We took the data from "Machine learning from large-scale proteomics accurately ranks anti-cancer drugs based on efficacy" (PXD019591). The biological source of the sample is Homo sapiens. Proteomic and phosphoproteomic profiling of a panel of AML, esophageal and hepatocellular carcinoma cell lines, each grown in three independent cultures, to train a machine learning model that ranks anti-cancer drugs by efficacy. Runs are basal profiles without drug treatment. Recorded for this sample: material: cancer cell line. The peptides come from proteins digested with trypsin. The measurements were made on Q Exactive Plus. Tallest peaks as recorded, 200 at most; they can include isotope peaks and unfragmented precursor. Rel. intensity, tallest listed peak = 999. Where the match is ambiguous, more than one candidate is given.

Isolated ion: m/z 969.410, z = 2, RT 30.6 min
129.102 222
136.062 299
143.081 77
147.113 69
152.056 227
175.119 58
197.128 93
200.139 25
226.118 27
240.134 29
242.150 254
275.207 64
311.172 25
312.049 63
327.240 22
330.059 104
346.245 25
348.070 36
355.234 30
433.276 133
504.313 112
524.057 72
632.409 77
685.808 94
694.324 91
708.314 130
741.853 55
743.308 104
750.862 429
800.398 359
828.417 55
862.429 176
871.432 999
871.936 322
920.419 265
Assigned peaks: 129.10 y(1)-H2O | 143.08 b(2) | 147.11 y(1) | 242.15 b(3) | 275.21 y(2) | 327.24 a(4) | 346.25 y(3) | 355.23 b(4) | 433.28 y(4) | 504.31 y(5) | 632.41 y(6) | 743.31 y(13)-H3PO4²⁺ | 920.42 precursor-H3PO4²⁺
Call: AAVLS[Phospho]DS[Phospho]EDEEKASAKK
Match confidence: 99%
Modified residues: phosphorylation on S5 and phosphorylation on S7
Molecular formula: C73H126N20O37P2
Matched intensity: 28%
Cleavages seen: 9 of 16
Protein: Protein IWS1 homolog (IWS1, Q96ST2)
Species: Homo sapiens
Residues whose order the peaks leave open: S5-E11